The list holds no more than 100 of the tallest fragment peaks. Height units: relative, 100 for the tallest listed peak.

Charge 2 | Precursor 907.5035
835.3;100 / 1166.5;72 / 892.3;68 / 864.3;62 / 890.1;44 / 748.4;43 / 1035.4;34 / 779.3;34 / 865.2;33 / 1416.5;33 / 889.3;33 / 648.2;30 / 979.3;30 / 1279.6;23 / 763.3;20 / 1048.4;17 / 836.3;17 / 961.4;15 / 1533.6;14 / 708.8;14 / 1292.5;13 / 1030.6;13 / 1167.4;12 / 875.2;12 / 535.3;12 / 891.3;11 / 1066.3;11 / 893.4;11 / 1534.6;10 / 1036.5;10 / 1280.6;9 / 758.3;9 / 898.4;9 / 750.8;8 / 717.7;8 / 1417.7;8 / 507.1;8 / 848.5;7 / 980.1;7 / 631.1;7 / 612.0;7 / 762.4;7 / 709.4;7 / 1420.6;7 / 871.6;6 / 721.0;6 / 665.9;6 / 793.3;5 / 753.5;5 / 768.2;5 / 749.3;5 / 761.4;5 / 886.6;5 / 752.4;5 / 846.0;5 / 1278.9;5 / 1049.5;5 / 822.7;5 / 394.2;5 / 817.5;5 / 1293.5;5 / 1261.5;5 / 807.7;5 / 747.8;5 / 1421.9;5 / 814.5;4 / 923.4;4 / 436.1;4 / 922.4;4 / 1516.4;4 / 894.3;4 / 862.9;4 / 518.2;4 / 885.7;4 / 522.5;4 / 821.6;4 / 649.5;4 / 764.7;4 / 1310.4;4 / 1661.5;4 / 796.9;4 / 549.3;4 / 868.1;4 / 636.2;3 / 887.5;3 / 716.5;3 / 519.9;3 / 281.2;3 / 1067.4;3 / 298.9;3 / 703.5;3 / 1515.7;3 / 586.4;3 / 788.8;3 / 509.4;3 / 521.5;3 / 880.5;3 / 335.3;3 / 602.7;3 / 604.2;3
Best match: ANIVHLMLSSPEQIQK(+6) (confident, 99%)
Modified residues: a heavy SILAC label on K16 | Monoisotopic mass: 1812.9863 Da | Precursor mass error: +3.4 ppm | Bond coverage: 11 of 15 | Taxon: Mus musculus | Neutral mass: 1812.992 Da
What each peak is: 298.9 b3, 394.2 y3, 507.1 a5, 535.3 b5, 648.2 b6, 708.8 y12^2, 748.4 y6, 749.3 y6 M+1, 758.3 y13^2 or b14-H2O^2, 761.4 b7-H2O, 762.4 b7-NH3, 779.3 b7, 835.3 y7, 836.3 y7 M+1, 892.3 b8, 893.4 b8 M+1, 898.4 prec-H2O^2, 922.4 y8, 961.4 b9-H2O, 979.3 b9, 1035.4 y9, 1036.5 y9 M+1, 1048.4 b10-H2O, 1066.3 b10, 1067.4 b10 M+1, 1166.5 y10, 1167.4 y10 M+1, 1261.5 y11-H2O, 1279.6 y11, 1280.6 y11 M+1, 1292.5 b12, 1293.5 b12 M+1, 1416.5 y12, 1417.7 y12 M+1, 1420.6 b13, 1533.6 b14, 1534.6 b14 M+1

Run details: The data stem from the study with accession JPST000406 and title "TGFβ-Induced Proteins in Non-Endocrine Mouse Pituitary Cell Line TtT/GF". The origin of the sample is Mus musculus. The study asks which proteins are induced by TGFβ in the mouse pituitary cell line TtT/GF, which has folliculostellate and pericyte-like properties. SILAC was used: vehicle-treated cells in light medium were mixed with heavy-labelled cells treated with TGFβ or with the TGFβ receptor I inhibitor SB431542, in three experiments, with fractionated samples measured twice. Sample conditions: strain: TtT/GF; material: cultured cells; silac mix: vehicle (light) and SB431542 TGFβ receptor I inhibitor (heavy); fraction: fraction 15. Proteins were cut into peptides with trypsin. Acquired on LTQ Orbitrap. Low-resolution MS/MS; allow 0.5 m/z on fragment masses.